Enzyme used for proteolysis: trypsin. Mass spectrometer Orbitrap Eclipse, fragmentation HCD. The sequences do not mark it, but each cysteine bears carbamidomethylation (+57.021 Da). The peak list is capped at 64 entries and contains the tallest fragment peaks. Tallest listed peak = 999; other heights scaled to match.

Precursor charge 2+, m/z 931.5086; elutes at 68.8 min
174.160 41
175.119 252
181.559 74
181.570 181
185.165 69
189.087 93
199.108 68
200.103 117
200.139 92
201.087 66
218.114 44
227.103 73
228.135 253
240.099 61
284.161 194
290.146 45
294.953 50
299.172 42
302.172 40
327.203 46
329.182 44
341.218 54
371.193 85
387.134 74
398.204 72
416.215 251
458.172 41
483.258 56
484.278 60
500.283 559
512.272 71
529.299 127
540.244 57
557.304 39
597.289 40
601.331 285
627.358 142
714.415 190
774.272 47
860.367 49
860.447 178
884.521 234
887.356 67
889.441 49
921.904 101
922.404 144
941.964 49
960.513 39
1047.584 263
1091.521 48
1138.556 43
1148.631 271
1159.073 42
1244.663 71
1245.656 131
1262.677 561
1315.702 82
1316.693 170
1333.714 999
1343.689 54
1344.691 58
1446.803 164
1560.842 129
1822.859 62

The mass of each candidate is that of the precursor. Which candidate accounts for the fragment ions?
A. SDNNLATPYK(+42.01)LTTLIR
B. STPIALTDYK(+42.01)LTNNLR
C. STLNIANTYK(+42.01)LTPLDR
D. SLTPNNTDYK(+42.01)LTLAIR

C, namely STLNIANTYK(+42.01)LTPLDR. The counts of b and y ions that match are 1 for A, 3 for B, 16 for C and 3 for D.

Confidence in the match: firm, 99%
Assigned peaks:
ion	m/z
y1	175.119
b2	189.087
TP internal	199.108
LN-CO internal	200.139
LN internal	228.135
b3-H2O	284.161
y2	290.146
NIA internal	299.172
b3	302.172
TLN internal	329.182
LNI internal	341.218
b4-H2O	398.204
b4	416.215
y4-NH3	483.258
y4	500.283
b5-NH3	512.272
b5	529.299
y5	601.331
y6	714.415
y7	884.521
y8	1047.584
y9	1148.631
b11-NH3	1244.663
y10-NH3	1245.656
y10	1262.677
y11-H2O	1315.702
y11-NH3	1316.693
y11	1333.714
y12	1446.803
y13	1560.842